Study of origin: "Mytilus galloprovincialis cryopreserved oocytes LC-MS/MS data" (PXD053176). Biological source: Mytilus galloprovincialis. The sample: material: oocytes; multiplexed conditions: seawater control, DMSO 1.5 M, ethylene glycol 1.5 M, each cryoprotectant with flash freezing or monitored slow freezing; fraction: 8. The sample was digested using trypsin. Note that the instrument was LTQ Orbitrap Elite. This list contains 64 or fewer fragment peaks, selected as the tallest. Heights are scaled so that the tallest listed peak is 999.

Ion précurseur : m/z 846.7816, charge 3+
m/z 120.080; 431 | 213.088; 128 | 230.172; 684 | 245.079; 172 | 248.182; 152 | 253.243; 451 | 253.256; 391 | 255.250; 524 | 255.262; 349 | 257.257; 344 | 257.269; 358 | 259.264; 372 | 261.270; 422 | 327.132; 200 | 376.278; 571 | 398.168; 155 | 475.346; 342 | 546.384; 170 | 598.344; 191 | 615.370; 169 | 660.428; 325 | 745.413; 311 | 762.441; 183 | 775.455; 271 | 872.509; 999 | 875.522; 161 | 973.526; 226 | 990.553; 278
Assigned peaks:
376.278  y1 +K(tmt)
475.346  y2 +V
546.384  y3 +A
660.428  y4 +N
775.455  y5 +D
872.509  y6 +P
615.370  b3 +QEK(tmt)
762.441  b4 +F
875.522  b5 +L
990.553  b6 +D
598.344  b3-NH3
745.413  b4-NH3
973.526  b6-NH3
213.088  int(PD)
245.079  int(DE)
327.132  int(PDN)
398.168  int(PDNA)
120.080  immonium F
230.172  whole tag
Peptide: QEK(tmt)FLDEGFDEVPDNAVK(tmt) (prob. 99%)
Molecular formula: C108[13C]8H178N24[15N]2O37; Monoisotopic mass: 2537.3055 Da; Backbone bonds with an ion: 10 of 17; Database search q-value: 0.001; Species: Mytilus galloprovincialis; Stretches of unproven order: Q1-K3, E7-V12